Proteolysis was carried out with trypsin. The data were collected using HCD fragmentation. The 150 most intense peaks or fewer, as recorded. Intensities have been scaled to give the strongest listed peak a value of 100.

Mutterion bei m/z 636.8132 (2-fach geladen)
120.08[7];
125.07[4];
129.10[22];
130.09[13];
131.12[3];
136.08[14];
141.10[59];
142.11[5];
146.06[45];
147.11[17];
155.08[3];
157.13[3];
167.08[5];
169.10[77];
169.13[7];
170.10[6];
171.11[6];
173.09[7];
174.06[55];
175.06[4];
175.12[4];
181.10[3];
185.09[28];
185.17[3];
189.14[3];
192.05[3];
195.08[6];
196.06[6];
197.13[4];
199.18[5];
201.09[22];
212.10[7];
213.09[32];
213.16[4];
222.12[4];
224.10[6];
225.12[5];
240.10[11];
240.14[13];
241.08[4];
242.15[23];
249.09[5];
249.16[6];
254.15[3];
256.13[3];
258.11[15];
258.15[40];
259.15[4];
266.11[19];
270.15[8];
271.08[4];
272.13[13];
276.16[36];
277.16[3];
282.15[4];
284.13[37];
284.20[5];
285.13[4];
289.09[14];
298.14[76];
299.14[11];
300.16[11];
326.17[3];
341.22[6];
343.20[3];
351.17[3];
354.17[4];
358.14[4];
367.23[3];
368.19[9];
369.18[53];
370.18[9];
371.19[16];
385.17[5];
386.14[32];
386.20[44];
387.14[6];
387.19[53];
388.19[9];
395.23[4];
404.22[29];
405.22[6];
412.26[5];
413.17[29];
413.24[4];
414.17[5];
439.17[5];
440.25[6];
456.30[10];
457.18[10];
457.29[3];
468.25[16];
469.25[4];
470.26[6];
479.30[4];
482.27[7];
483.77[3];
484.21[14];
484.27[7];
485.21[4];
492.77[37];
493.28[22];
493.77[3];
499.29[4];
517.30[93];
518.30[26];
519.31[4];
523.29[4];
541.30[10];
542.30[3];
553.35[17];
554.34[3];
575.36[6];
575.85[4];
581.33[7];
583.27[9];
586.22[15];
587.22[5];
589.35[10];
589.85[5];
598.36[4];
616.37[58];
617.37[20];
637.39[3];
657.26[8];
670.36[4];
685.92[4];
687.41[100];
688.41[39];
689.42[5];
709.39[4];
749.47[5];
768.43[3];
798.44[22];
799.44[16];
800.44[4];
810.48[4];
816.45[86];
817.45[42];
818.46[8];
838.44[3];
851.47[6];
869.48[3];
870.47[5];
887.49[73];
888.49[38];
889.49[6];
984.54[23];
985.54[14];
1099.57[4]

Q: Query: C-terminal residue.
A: Lysine, symbol K.

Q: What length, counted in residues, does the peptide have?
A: Residues: 11.

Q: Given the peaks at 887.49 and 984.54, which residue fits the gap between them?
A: The distance between the peaks is 97.05, which fits the residue mass of proline (P), 97.05.

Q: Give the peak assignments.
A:
147.11 → y1+ +K
276.16 → y2+ +E
404.22 → y3+ +Q
517.30 → y4+ +L
616.37 → y5+ +V
687.41 → y6+ +A
816.45 → y7+ +E
887.49 → y8+ +A
984.54 → y9+ +P
492.77 → y9++
1099.57 → y10+ +D
174.06 → b1+ +(ac)-M
289.09 → b2+ +D
386.14 → b3+ +P
457.18 → b4+ +A
586.22 → b5+ +E
657.26 → b6+ +A
129.10 → y1-H2O+
130.09 → y1-NH3+
258.15 → y2-H2O+
386.20 → y3-H2O+
387.19 → y3-NH3+
499.29 → y4-H2O+
598.36 → y5-H2O+
798.44 → y7-H2O+
869.48 → y8-H2O+
483.77 → y9-H2O++
271.08 → b2-H2O+
439.17 → b4-H2O+
146.06 → a1+
358.14 → a3+
141.10 → int. PA-CO
169.10 → int. PA
171.11 → int. AV
173.09 → int. AE-CO
185.09 → int. DP-CO
185.17 → int. VL-CO
201.09 → int. AE
213.09 → int. DP
213.16 → int. VL
240.10 → int. QE-H2O
242.15 → int. LQ
258.11 → int. QE
272.13 → int. AEA
282.15 → int. EAV-H2O
284.13 → int. DPA
284.20 → int. AVL
298.14 → int. PAE
300.16 → int. EAV
341.22 → int. VLQ
369.18 → int. PAEA
371.19 → int. LQE
412.26 → int. AVLQ
413.17 → int. DPAE
413.24 → int. EAVL
468.25 → int. PAEAV
581.33 → int. PAEAVL
142.11 → int. PA-CO isotope
170.10 → int. PA isotope
175.06 → b1+ isotope
259.15 → y2-H2O+ isotope
277.16 → y2+ isotope
285.13 → int. DPA isotope
299.14 → int. PAE isotope
370.18 → int. PAEA isotope
387.14 → b3+ isotope
388.19 → y3-NH3+ isotope
405.22 → y3+ isotope
414.17 → int. DPAE isotope
469.25 → int. PAEAV isotope
493.28 → y9++ isotope
493.77 → y9++ 2nd isotope
518.30 → y4+ isotope
519.31 → y4+ 2nd isotope
587.22 → b5+ isotope
617.37 → y5+ isotope
688.41 → y6+ isotope
689.42 → y6+ 2nd isotope
799.44 → y7-H2O+ isotope
800.44 → y7-H2O+ 2nd isotope
817.45 → y7+ isotope
818.46 → y7+ 2nd isotope
888.49 → y8+ isotope
889.49 → y8+ 2nd isotope
985.54 → y9+ isotope

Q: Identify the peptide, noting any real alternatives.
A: (ac)-MDPAEAVLQEK (prob. 99%)

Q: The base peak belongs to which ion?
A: The m/z 687.41 peak is y6+, meaning the last 6 residues (AVLQEK), charge 1+.

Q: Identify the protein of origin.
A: F-box/WD repeat-containing protein 1A (BTRC, Q9Y297), residues 1 to 11.

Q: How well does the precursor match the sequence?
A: Calculation gives m/z 636.8107, hence an error of +4.0 ppm.